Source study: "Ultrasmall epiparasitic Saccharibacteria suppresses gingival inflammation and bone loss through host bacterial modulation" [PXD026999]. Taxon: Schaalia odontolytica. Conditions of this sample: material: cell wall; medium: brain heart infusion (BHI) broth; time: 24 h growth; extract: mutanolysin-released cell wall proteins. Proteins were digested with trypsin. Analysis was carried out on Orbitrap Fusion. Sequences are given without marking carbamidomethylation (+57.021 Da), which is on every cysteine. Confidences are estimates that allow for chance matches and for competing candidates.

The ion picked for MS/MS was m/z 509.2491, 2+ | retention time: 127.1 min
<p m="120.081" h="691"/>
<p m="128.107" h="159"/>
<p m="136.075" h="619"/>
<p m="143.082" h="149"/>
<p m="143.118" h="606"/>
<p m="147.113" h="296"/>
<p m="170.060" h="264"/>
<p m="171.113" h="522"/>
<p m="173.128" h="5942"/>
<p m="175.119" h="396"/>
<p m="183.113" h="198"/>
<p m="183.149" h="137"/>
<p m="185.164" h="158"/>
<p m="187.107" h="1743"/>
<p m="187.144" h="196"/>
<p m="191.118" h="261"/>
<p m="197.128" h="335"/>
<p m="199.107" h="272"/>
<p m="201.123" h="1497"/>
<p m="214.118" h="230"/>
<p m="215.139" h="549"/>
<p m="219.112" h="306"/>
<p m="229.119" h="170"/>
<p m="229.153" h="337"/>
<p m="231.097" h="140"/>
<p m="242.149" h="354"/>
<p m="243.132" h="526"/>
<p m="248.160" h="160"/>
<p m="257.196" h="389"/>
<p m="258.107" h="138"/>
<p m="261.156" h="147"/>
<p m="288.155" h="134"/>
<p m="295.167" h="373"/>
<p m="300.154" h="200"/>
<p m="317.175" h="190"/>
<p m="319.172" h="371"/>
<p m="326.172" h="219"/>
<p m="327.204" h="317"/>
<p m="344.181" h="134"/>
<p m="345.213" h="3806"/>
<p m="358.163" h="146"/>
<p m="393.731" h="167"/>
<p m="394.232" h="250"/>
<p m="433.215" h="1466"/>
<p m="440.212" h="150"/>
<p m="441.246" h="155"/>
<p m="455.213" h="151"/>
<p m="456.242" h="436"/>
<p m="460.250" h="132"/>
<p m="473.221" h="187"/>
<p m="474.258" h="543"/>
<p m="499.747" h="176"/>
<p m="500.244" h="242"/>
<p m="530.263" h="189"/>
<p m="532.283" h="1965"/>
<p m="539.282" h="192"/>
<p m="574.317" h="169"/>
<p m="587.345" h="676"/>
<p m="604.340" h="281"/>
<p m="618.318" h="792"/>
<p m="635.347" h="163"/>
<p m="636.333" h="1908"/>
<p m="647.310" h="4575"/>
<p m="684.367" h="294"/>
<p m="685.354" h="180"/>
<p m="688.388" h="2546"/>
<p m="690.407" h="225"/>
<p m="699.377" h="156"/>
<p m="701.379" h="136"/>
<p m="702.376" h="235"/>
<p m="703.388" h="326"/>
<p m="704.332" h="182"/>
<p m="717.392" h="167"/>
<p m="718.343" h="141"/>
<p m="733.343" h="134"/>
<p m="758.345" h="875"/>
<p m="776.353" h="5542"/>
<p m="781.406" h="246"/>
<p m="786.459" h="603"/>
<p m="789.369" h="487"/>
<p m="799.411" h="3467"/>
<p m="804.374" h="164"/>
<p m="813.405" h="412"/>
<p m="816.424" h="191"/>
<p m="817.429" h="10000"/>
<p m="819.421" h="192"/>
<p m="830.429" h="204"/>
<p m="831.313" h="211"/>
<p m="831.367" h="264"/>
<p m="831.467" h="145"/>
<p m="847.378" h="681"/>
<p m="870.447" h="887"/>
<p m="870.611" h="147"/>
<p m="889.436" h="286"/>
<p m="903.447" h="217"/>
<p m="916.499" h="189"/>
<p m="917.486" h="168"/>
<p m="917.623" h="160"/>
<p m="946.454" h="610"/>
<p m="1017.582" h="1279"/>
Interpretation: AGLEDVNSGR (90%)
Theoretical neutral mass: 1016.4887 Da | Measured neutral mass: 1016.484 Da | Residues whose order the peaks leave open: S8-G9
Fragment matches: {"175.119": "y1+", "242.149": "b3+", "300.154": "GLE internal", "319.172": "y3+", "358.163": "LED internal", "433.215": "y4+", "500.244": "prec-H2O++", "532.283": "y5+", "647.310": "y6+", "758.345": "y7-H2O+", "776.353": "y7+", "889.436": "y8+", "946.454": "y9+"}